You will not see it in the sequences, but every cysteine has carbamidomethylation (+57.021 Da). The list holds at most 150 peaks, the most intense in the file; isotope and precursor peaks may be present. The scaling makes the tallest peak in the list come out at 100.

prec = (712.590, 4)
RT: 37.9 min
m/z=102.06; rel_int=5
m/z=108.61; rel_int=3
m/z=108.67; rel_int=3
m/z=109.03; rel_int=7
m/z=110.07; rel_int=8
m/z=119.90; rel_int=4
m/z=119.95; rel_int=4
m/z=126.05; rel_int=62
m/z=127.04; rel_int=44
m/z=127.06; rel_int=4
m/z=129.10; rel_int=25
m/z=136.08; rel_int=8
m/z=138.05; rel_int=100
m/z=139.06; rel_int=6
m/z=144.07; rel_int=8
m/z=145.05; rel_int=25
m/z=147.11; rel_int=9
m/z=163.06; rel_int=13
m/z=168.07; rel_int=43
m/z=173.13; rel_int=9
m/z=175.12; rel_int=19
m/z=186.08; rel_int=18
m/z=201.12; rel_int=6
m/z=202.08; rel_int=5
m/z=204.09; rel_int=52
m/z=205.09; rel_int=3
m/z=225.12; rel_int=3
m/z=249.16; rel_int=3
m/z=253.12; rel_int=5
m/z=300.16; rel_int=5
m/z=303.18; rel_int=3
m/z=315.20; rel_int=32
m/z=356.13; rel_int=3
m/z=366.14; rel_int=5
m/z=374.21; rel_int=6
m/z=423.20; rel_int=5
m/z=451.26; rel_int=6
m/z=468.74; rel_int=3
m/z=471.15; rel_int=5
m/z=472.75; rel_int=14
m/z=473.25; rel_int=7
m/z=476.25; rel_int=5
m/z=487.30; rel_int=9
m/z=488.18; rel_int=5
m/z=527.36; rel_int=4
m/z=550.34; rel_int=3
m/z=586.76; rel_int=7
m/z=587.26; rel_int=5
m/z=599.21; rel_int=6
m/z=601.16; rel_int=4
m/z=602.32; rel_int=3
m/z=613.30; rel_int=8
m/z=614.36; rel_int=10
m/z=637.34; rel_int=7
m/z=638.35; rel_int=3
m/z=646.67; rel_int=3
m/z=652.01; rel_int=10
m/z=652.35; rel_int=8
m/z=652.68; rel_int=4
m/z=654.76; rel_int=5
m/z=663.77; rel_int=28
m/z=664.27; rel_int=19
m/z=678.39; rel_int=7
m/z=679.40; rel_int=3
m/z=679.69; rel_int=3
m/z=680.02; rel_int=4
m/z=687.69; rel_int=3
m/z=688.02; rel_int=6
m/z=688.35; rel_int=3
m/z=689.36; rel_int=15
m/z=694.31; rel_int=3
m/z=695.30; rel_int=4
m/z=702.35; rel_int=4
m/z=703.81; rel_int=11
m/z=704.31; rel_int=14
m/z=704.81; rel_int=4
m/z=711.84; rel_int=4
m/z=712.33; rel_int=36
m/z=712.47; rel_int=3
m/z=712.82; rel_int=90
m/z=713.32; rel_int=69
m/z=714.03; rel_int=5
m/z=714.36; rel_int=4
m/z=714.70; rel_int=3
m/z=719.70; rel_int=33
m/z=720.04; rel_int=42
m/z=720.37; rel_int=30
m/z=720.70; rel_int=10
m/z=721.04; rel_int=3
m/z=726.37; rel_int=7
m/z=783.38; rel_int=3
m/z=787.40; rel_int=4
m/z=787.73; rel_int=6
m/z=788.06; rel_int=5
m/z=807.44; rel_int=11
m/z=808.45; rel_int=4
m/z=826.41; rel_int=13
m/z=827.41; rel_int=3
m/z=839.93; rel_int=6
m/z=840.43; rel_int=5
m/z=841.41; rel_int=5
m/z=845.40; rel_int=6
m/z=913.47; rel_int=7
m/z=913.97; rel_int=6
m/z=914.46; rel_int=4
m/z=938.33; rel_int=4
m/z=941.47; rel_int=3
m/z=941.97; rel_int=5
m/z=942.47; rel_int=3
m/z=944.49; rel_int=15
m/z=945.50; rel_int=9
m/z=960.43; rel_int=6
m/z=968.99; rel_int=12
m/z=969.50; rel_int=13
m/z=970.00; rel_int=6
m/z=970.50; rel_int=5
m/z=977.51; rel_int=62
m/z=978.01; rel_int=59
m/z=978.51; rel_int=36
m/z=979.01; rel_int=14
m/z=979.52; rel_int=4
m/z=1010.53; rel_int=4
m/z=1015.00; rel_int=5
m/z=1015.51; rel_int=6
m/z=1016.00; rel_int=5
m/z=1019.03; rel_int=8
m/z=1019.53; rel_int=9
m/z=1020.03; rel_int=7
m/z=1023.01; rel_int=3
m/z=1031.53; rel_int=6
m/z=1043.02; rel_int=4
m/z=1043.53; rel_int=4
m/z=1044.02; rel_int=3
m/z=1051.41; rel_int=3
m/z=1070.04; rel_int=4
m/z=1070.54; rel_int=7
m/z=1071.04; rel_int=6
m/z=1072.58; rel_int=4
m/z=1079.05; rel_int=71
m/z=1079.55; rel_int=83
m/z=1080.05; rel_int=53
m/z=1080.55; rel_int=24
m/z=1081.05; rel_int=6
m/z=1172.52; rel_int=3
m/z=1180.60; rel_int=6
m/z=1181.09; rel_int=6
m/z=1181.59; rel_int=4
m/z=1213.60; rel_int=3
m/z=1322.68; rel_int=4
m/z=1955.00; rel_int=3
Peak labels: 175.12 is y1 +R | 451.26 is y3 +YI | 550.34 is y4 +V | 678.39 is y5 +Q | 807.44 is y6 +E | 944.49 is y7 +H | 472.75 is y7^2 | 1072.58 is y8 +K | 1322.68 is y10 +SY | 726.37 is y11^2 +E | 783.38 is y12^2 +N | 839.93 is y13^2 +L | 913.47 is y14^2 +F | 1010.53 is b8 | 702.35 is b6-17 | 138.05 is HexNAc fragment | 144.07 is HexNAc fragment | 168.07 is HexNAc-2H2O | 186.08 is HexNAc-H2O | 204.09 is HexNAc | 366.14 is HexHexNAc | 652.01 is Y0^3 | 719.70 is Y1^3 | 787.40 is Y2^3 | 841.41 is Y3^3 | 977.51 is Y0^2 | 1079.05 is Y1^2 | 1180.60 is Y2^2 | 102.06 is immonium E | 110.07 is immonium H | 136.08 is immonium Y | 139.06 is HexNAc fragment 13C | 205.09 is HexNAc 13C | 473.25 is y7^2 13C | 652.35 is Y0^3 13C | 652.68 is Y0^3 13C2 | 679.40 is y5 13C | 720.04 is Y1^3 13C | 720.37 is Y1^3 13C2 | 720.70 is Y1^3 13C3 | 840.43 is y13^2 13C | 945.50 is y7 13C | 978.01 is Y0^2 13C | 978.51 is Y0^2 13C2 | 979.01 is Y0^2 13C3 | 1079.55 is Y1^2 13C | 1080.05 is Y1^2 13C2 | 1080.55 is Y1^2 13C3 | 1181.09 is Y2^2 13C | 1181.59 is Y2^2 13C2
Match: KFLN(HexNAc2Hex3)ESYKHEQVYIR at M+1 [strong, 90%]
Mods: an N-glycan of composition HexNAc2Hex3 on N4
Monoisotopic mass: 2845.3281 Da
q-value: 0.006
Neutral mass: 2846.331 Da (M+1 peak)
Residues the ladder does not order: S6-Y7, Y13-I14

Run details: Taxon: Homo sapiens. The sample: strain: VCaP; material: prostate cancer cell line. The proteins were cleaved with trypsin. Acquisition details: instrument Q Exactive Plus, fragmentation HCD.